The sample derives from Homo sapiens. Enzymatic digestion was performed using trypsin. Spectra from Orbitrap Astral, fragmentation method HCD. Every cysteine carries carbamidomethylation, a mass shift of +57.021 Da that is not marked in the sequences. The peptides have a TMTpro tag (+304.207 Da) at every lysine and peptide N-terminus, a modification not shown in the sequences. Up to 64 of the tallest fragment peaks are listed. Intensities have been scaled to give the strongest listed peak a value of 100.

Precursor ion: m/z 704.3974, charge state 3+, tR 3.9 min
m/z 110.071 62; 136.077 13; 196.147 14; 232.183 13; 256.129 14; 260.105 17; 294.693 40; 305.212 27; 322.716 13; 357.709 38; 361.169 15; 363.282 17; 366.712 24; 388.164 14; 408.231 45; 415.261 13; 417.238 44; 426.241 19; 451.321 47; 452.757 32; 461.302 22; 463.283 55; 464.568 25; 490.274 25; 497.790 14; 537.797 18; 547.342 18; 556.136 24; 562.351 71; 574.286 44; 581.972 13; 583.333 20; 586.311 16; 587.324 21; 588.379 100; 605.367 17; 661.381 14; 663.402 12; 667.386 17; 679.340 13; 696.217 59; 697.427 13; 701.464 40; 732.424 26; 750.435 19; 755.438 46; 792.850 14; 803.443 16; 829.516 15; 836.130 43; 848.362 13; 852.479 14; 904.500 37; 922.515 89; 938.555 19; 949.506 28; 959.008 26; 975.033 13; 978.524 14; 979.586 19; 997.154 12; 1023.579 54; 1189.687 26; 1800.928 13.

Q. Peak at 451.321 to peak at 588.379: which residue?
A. The difference is 137.058, which corresponds to histidine (H), residue mass 137.059.

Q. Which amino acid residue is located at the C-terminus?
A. Lysine (K).

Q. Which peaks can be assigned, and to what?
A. y1 +K 451.32; y2 +H 588.38; y2(2+) 294.69; y3 +L 701.46; y4 +Q 829.52; y4(2+) 415.26; b2 +GT 463.28; b3 +V 562.35; b4 +T 663.40; b5 +S 750.44; b7 +TA 922.52; b5-18 732.42; b7-18 904.50; int. CV 260.11; int. CVQ 388.16; imm. H 110.07; intact tag 305.21

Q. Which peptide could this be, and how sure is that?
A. GTVTSTATCVQLHK
Probability correct: 0.99

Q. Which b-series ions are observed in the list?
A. b2, b3, b4, b5 and b7.